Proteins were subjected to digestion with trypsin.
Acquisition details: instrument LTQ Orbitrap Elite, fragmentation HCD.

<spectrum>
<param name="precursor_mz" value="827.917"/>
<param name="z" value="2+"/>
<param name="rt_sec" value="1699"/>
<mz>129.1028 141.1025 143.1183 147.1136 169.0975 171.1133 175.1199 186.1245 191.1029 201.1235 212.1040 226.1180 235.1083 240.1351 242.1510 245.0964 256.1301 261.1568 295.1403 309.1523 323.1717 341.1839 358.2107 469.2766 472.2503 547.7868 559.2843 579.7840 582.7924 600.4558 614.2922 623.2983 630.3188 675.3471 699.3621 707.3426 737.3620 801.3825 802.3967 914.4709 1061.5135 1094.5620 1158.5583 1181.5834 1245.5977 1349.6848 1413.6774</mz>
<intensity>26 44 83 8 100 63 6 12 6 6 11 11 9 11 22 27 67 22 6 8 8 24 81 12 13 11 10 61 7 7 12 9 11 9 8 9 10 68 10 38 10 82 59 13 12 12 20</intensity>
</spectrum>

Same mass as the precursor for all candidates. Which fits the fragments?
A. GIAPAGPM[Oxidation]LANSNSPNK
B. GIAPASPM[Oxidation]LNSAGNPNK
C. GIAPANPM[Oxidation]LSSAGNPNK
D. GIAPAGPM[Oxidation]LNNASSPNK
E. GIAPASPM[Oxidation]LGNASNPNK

Chosen: E (GIAPASPM[Oxidation]LGNASNPNK). Matched b and y ions: 10 for A, 15 for B, 10 for C, 9 for D and 17 for E.

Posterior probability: 0.99
Peak labels: y1 147.11; y2 261.16; y3 358.21; y4 472.25; y5 559.28; y6 630.32; y8 801.38; y9 914.47; y10 1061.51; y11 1158.56; y11(2+) 579.78; y12 1245.60; y12(2+) 623.30; y14 1413.68; y14(2+) 707.34; b2 171.11; b3 242.15; y1-H2O 129.10; y3-NH3 341.18; y11-CH4SO 1094.56; y11-CH4SO(2+) 547.79; y12-H2O(2+) 614.29; y14-CH4SO 1349.68; y14-CH4SO(2+) 675.35; a2 143.12; internal AP-CO 141.10; internal AP 169.10; internal NP 212.10; internal APA 240.14; internal PM[Oxidation] 245.10; internal PAS 256.13